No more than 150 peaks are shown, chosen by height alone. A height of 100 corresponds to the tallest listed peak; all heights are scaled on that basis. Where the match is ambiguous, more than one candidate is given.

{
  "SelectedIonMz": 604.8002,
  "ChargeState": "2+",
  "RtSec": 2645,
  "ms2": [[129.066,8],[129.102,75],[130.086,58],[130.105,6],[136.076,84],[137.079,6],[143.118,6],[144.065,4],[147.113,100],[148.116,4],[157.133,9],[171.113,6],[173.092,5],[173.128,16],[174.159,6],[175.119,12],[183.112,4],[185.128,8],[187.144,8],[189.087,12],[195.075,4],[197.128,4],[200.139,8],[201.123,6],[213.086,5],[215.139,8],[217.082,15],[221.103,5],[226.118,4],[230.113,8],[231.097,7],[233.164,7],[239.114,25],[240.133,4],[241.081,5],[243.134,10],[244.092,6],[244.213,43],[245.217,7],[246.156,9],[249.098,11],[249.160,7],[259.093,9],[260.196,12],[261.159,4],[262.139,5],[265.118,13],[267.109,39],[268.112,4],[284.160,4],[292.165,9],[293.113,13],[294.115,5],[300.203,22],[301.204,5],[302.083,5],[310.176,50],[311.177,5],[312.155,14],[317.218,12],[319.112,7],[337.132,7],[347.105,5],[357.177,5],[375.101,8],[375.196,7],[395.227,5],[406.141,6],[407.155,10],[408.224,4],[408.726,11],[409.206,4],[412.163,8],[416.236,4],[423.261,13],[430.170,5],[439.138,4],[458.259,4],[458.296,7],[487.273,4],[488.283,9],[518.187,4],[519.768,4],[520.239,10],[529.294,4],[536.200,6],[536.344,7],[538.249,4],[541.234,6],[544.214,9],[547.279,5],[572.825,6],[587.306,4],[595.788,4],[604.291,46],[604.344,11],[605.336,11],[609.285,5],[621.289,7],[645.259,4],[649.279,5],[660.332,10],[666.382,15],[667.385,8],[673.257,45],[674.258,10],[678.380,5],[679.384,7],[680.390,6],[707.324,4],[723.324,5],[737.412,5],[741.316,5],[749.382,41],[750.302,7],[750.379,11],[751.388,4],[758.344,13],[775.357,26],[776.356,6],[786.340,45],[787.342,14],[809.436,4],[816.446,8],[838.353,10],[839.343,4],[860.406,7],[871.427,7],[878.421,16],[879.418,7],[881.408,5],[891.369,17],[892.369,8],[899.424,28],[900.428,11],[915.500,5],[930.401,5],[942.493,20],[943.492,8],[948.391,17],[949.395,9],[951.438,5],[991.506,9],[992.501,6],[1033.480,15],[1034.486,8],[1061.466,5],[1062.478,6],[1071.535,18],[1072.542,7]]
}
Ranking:
* HEYNELLYK - 0.99
Modified residues: none; Molecular formula: C56H81N13O17; Cleavages seen: 8 of 8; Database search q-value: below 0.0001; Source protein: ethanolamine-phosphate cytidylyltransferase (EHI_140590, C4M3N1); Organism: Entamoeba histolytica
Peak labels:
147.113,y1
310.176,y2
423.261,y3
536.344,y4
942.493,y7
1071.535,y8
267.109,b2
430.170,b3
544.214,b4
673.257,b5
337.132,b5++
786.340,b6
899.424,b7
129.102,y1-H2O
130.086,y1-NH3
292.165,y2-H2O
249.098,b2-H2O
412.163,b3-H2O
881.408,b7-H2O
239.114,a2
645.259,a5
758.344,a6
871.427,a7
215.139,internal-EL-CO
243.134,internal-EL
244.092,internal-NE
265.118,internal-EY-CO
293.113,internal-EY
357.177,internal-NEL
407.155,internal-EYN
520.239,internal-YNEL
536.200,internal-EYNE
136.076,immonium Y
130.105,y1-H2O isotope
137.079,immonium Y isotope
148.116,y1 isotope
268.112,b2 isotope
294.115,internal-EY isotope
311.177,y2 isotope
674.258,b5 isotope
787.342,b6 isotope
900.428,b7 isotope
943.492,y7 isotope
1072.542,y8 isotope

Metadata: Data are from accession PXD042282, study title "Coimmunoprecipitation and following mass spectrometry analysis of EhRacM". The biological source of the sample is Entamoeba histolytica HM-1:IMSS. Sample conditions: strain: HM-1:IMSS; material: trophozoites; genotype: empty vector (pEhEx-HA mock); treatment: DSP crosslinking; medium: BIS medium; extract: anti-HA co-immunoprecipitation eluate. enzyme=trypsin. Spectra were acquired on Orbitrap Fusion Lumos.